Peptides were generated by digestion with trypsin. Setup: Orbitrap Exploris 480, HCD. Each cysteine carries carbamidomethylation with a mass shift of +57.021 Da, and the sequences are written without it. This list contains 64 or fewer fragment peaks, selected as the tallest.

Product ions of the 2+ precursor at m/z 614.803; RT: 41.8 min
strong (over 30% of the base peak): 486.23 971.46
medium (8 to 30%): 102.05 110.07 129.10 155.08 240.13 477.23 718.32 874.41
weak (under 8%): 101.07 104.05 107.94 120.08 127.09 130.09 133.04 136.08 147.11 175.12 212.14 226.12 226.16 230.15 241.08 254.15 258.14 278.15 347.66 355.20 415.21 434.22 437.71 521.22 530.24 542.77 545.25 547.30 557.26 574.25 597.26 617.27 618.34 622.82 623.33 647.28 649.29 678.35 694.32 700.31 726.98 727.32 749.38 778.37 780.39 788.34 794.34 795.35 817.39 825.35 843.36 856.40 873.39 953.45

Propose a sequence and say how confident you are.
GSIPGVTSDHMK
Chance of being right: 99%

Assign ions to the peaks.
y9²⁺ (486.23), y9 (971.46), y8 (874.41), y6 (718.32), b3-H2O (240.13), y1-H2O (129.10), internal PG (155.08), y9-H2O²⁺ (477.23), immonium H (110.07), y7 (817.39), y3 (415.21), internal PGV (254.15), y5 (617.27), y1 (147.11), internal PGVTSD (557.26), y9-H2O (953.45), y10²⁺ (542.77), y2 (278.15), b3 (258.14), y1-NH3 (130.09), a3 (230.15), y6-H2O (700.31), y8-H2O (856.40), immonium M (104.05), y4 (530.24), b4 (355.20), y8²⁺ (437.71), internal PG-CO (127.09)

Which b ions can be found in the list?
b3 and b4.

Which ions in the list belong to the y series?
y1, y2, y3, y4, y5, y6, y7, y8, y9 and y10.

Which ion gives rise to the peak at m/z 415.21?
The identity of the m/z 415.21 peak is y3: the last 3 residues (HMK), charge 1+.

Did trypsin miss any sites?
No, none.